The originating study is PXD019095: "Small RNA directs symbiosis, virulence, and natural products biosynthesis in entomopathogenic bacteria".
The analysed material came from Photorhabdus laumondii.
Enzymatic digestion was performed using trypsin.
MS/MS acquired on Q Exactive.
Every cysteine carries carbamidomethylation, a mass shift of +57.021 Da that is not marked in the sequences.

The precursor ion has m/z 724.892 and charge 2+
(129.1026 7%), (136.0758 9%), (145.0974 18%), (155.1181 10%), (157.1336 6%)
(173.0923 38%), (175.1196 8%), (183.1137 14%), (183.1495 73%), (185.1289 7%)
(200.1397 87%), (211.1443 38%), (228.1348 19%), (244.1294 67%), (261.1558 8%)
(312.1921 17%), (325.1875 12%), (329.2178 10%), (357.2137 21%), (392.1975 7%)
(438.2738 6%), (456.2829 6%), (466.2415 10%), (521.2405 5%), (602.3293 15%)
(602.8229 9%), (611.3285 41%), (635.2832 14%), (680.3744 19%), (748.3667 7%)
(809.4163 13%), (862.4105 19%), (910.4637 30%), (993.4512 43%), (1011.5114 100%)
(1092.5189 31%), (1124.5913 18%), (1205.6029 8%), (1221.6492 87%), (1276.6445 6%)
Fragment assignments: 175.1196 [y1 +R] | 466.2415 [y3 +YQ] | 680.3744 [y5 +TL] | 809.4163 [y6 +E] | 910.4637 [y7 +T] | 1011.5114 [y8 +T] | 1124.5913 [y9 +I] | 1221.6492 [y10 +P] | 611.3285 [y10++] | 228.1348 [b2 +NL] | 325.1875 [b3 +P] | 438.2738 [b4 +I] | 200.1397 [a2] | 183.1495 [internal-LP-CO] | 211.1443 [internal-LP] | 312.1921 [internal-PIT] | 136.0758 [immonium Y]
Potential peptides:
1) NLPITTETLYQR, probability 99%
Modified residues: none
Elemental formula: C64H105N17O21
Theoretical neutral mass: 1447.7671 Da
Backbone bonds with an ion: 8 of 11
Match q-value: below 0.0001
Protein: Valine--pyruvate transaminase (GPY51_07985, A0A6L9JPZ8)
Protein's organism: Photorhabdus laumondii
Residues whose order the peaks leave open: N1-L2, T8-L9, Y10-Q11
Likely also present: TAALVMNINEMNK/2 at m/z 724.87, with 173.0923 [b2] | 244.1294 [b3] | 261.1558 [y2] | 357.2137 [b4] | 392.1975 [y3] | 456.2829 [b5] | 521.2405 [y4] | 635.2832 [y5] | 748.3667 [y6] | 862.4105 [y7] | 993.4512 [y8] | 1092.5189 [y9] | 1205.6029 [y10] | 1276.6445 [y11]